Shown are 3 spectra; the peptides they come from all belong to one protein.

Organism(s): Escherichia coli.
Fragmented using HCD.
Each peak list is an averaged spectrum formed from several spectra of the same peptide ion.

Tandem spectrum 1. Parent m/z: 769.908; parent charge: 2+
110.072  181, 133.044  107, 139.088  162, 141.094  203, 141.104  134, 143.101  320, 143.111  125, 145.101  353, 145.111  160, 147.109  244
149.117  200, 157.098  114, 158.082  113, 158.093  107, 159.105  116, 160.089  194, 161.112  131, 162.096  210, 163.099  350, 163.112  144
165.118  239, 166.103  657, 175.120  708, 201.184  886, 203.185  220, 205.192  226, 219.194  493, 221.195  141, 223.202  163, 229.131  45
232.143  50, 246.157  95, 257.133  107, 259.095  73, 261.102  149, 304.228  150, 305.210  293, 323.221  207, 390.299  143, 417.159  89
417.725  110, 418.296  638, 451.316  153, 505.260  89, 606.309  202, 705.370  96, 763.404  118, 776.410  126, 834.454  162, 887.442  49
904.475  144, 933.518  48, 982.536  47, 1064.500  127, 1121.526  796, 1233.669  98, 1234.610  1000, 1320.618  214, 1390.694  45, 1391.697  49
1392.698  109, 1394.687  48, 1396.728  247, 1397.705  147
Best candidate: [+304.2054]-LGC[+57.0215]QAVTC[+57.0215]VAR (confident, 99%)
Peak annotations:
m/z 133.04: C(cam) immonium
m/z 158.09: y1-NH3
m/z 175.12: y1
m/z 229.13: y2-NH3
m/z 246.16: y2
m/z 305.21: intact tag
m/z 390.30: a1
m/z 417.16: int GC[+57.0215]QA
m/z 418.30: b1
m/z 505.26: y4
m/z 606.31: y5
m/z 705.37: y6
m/z 763.40: b4
m/z 776.41: y7
m/z 834.45: b5
m/z 887.44: y8-NH3
m/z 904.48: y8
m/z 933.52: b6
m/z 1064.50: y9
m/z 1121.53: y10

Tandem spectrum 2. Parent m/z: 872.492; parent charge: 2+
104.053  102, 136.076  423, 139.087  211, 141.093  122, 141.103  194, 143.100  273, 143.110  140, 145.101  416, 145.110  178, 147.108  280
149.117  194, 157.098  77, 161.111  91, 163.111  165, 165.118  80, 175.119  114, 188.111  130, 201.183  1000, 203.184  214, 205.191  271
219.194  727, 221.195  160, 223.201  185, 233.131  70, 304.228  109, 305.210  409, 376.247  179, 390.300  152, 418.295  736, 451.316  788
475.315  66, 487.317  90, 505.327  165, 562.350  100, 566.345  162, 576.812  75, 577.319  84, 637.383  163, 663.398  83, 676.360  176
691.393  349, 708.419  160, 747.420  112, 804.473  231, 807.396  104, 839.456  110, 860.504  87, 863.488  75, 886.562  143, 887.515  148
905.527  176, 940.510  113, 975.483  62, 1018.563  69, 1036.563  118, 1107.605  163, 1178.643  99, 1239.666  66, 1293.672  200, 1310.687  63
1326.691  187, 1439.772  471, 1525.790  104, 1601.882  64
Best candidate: [+304.2054]-LSGELTMAADK[+304.2054] (confident, 99%)
Peak annotations:
m/z 104.05: M immonium
m/z 305.21: intact tag
m/z 390.30: a1
m/z 418.30: b1
m/z 451.32: y1
m/z 487.32: b2-H2O
m/z 505.33: b2
m/z 562.35: b3
m/z 566.35: y2
m/z 637.38: y3
m/z 663.40: a4
m/z 691.39: b4
m/z 708.42: y4
m/z 804.47: b5
m/z 839.46: y5
m/z 863.49: prec-H2O++
m/z 887.52: b6-H2O
m/z 905.53: b6
m/z 940.51: y6
m/z 1018.56: b7-H2O
m/z 1036.56: b7
m/z 1107.61: b8
m/z 1178.64: b9
m/z 1239.67: y9
m/z 1293.67: b10
m/z 1326.69: y10

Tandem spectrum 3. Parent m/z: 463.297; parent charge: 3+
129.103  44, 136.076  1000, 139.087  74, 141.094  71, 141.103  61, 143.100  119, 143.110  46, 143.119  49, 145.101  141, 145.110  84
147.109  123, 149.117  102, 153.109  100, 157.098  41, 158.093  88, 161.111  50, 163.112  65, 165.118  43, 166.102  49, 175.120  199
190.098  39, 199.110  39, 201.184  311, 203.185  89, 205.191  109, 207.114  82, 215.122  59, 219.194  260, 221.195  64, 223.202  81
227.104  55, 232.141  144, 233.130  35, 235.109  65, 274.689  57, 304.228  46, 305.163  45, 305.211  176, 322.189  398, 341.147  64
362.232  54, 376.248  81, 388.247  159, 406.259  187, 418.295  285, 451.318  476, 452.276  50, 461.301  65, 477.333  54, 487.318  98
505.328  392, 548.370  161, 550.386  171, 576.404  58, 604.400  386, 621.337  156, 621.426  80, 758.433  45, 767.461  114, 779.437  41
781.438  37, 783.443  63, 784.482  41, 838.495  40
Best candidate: [+304.2054]-TVVYAVK[+304.2054] (confident, 99%)
Peak annotations:
m/z 136.08: Y immonium
m/z 305.21: intact tag
m/z 406.26: b1
m/z 451.32: y1
m/z 477.33: a2
m/z 487.32: b2-H2O
m/z 505.33: b2
m/z 550.39: y2
m/z 576.40: a3
m/z 604.40: b3
m/z 621.43: y3
m/z 767.46: b4
m/z 784.48: y4
m/z 838.50: b5

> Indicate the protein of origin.
NAD-dependent dihydropyrimidine dehydrogenase subunit PreT (preT, P76440).

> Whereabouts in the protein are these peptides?
LGCQAVTCVAR (275-285), LSGELTMAADK (329-339), TVVYAVK (387-393).

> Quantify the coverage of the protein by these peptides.
Of 412 residues, they cover 29 (7%).